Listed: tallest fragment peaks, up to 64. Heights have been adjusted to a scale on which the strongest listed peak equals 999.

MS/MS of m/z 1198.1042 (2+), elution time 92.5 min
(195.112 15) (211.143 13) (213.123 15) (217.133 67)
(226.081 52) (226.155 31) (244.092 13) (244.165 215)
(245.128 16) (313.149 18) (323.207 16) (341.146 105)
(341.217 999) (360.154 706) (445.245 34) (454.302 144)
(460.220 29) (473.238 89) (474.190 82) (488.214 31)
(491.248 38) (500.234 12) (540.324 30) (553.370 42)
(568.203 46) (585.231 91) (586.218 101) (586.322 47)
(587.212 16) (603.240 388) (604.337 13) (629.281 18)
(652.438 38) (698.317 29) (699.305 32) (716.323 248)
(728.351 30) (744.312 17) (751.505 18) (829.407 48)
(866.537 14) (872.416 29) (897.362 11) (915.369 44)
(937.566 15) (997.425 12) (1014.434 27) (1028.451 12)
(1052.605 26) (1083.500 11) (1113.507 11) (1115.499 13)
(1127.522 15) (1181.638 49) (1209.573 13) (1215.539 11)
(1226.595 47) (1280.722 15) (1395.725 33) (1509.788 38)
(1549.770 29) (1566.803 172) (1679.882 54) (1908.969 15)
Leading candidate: (+42.01)-SNPFDLLGNDVEDADVVVLPPK
Chance of being right: 99%
Formula: C107H167N25O37; Share of listed intensity explained: 86%; Backbone bonds with an ion: 19 of 21; Species: Saccharomyces cerevisiae; Precursor neutral mass: 2394.194 Da
Peak annotations:
195.112  int(PP)
211.143  int(LP)
217.133  int(PF-28)
226.081  b2-18
226.155  y2-18
244.092  b2
244.165  y2
245.128  int(PF)
313.149  a3
323.207  y3-18
341.146  b3
341.217  y3
360.154  int(PFD)
454.302  y4
460.220  a4
473.238  int(PFDL)
488.214  b4
553.370  y5
585.231  b5-18
586.218  b5-17
586.322  int(PFDLL)
603.240  b5
652.438  y6
698.317  b6-18
716.323  b6
751.505  y7
829.407  b7
866.537  y8
937.566  y9
1052.605  y10
1115.499  b10
1181.638  y11
1395.725  y13
1509.788  y14
1549.770  y15-17
1566.803  y15
1679.882  y16

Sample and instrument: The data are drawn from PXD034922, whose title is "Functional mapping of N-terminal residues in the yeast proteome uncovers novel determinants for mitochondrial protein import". Sample origin: Saccharomyces cerevisiae. Experimental condition: strain: BY4741; material: cells; genotype: ARD1-protein A tagged; treatment: bait Ard1p (NatA); extract: IgG affinity purification of translating ribosomes (sel-TRAP). Digestion protease: trypsin. For these measurements the instrument was Q Exactive and fragmentation was done by HCD.